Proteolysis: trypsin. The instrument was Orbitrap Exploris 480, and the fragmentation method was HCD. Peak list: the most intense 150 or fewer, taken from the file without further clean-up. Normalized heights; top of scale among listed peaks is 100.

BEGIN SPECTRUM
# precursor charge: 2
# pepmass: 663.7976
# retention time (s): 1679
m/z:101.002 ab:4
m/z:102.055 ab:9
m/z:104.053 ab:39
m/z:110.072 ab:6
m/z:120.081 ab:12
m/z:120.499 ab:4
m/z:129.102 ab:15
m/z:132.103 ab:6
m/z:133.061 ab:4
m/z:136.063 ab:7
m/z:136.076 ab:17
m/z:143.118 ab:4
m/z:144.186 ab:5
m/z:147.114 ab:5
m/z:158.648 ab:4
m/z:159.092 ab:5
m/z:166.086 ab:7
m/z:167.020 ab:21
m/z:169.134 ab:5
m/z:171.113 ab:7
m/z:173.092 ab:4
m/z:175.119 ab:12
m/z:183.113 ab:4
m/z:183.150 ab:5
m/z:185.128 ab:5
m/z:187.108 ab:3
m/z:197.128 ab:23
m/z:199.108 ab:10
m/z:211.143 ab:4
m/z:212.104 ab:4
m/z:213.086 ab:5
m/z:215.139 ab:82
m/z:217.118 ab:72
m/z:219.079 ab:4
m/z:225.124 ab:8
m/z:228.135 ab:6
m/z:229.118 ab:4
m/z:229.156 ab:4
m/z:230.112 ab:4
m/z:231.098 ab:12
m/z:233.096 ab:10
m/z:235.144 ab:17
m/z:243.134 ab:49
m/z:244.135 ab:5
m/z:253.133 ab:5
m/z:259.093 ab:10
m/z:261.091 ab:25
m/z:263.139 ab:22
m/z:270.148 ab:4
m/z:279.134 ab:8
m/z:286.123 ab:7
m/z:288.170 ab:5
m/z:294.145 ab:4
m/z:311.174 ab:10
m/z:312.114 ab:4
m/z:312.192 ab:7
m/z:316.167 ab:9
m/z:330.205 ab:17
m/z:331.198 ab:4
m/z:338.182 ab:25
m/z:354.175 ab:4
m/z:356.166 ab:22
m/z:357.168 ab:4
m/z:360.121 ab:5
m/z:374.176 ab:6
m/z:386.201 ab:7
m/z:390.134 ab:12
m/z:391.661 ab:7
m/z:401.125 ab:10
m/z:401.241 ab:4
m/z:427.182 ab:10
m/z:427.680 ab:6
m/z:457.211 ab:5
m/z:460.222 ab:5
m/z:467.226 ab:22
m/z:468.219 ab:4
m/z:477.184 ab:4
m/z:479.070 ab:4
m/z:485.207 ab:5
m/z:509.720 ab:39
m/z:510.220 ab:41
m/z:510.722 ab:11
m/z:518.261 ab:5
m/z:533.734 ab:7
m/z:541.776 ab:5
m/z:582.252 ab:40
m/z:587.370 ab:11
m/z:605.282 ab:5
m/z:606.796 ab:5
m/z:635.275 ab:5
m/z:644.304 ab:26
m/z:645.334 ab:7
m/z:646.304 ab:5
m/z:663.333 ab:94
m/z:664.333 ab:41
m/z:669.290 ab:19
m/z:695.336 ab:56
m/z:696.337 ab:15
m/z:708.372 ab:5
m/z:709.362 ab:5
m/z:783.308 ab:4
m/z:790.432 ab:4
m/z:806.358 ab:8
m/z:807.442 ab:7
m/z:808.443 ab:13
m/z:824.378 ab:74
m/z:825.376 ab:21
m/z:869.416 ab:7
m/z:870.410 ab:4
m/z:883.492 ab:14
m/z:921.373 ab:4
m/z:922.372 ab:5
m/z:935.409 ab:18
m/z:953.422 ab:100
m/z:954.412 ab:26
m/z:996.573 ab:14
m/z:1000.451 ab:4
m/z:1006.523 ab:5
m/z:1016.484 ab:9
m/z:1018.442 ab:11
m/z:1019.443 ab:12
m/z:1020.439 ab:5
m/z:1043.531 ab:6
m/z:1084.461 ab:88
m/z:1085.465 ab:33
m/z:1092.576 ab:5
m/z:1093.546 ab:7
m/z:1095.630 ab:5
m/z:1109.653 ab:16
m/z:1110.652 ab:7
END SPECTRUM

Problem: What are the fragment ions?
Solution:
  175.119 y1
  338.182 y2
  467.226 y3
  582.252 y4
  695.336 y5
  824.378 y6
  953.422 y7
  1084.461 y8
  243.134 b2
  374.176 b3
  935.409 y7-H2O
  533.734 y8-H2O^2
  225.124 b2-H2O
  356.166 b3-H2O
  485.207 b4-H2O
  102.055 a1
  215.139 a2
  229.118 internal LD
  231.098 internal EE-CO
  233.096 internal ME-CO
  259.093 internal EE
  261.091 internal ME
  390.134 internal MEE
  104.053 immonium M
  136.076 immonium Y
  244.135 b2 iso1
  357.168 b3-H2O iso1
  696.337 y5 iso1
  825.376 y6 iso1
  1085.465 y8 iso1

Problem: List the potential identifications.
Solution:
  ELMEELDEYR (confidence 99%)

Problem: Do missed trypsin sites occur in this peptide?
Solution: None.

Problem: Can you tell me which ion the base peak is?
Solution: The peak at m/z 953.422 is the ion y7, which here means the last 7 residues (EELDEYR), charge 1+.